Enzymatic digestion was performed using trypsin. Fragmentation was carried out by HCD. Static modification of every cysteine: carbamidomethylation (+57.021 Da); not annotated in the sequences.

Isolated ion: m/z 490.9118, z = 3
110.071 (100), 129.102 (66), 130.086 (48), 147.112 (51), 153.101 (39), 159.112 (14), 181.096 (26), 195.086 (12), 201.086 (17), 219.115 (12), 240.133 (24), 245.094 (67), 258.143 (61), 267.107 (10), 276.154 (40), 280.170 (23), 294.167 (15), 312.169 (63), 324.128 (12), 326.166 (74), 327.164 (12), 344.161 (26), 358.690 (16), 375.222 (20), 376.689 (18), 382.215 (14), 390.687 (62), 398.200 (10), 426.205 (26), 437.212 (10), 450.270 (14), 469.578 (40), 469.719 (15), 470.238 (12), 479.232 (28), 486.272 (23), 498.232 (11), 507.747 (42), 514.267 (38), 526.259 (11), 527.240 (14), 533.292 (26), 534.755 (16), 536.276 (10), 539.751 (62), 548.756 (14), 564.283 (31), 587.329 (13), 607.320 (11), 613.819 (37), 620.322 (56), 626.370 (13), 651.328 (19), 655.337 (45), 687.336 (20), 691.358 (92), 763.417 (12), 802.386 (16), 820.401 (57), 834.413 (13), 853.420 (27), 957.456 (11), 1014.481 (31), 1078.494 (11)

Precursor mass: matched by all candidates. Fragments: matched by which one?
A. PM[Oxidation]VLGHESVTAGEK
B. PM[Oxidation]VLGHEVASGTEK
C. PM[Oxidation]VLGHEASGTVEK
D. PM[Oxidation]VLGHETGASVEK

PM[Oxidation]VLGHEASGTVEK, labeled C. Count of matched b and y ions: 17 for A, 17 for B, 24 for C and 21 for D.

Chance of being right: 0.99
Annotation:
- 147.112: y1+
- 276.154: y2+
- 375.222: y3+
- 533.292: y5+
- 620.322: y6+
- 691.358: y7+
- 820.401: y8+
- 957.456: y9+
- 479.232: y9++
- 1014.481: y10+
- 507.747: y10++
- 564.283: y11++
- 613.819: y12++
- 687.336: y13++
- 245.094: b2+
- 344.161: b3+
- 514.267: b5+
- 651.328: b6+
- 326.166: b6++
- 390.687: b7++
- 426.205: b8++
- 469.719: b9++
- 498.232: b10++
- 548.756: b11++
- 129.102: y1-H2O+
- 130.086: y1-NH3+
- 258.143: y2-H2O+
- 802.386: y8-H2O+
- 655.337: y13-CH4SO++
- 181.096: b2-CH4SO+
- 450.270: b5-CH4SO+
- 587.329: b6-CH4SO+
- 1078.494: b11-H2O+
- 539.751: b11-H2O++
- 486.272: a5+
- 469.578: precursor-CH4SO+++
- 195.086: int GH
- 201.086: int EA
- 267.107: int HE
- 324.128: int GHE
- 437.212: int LGHE
- 110.071: Imm-H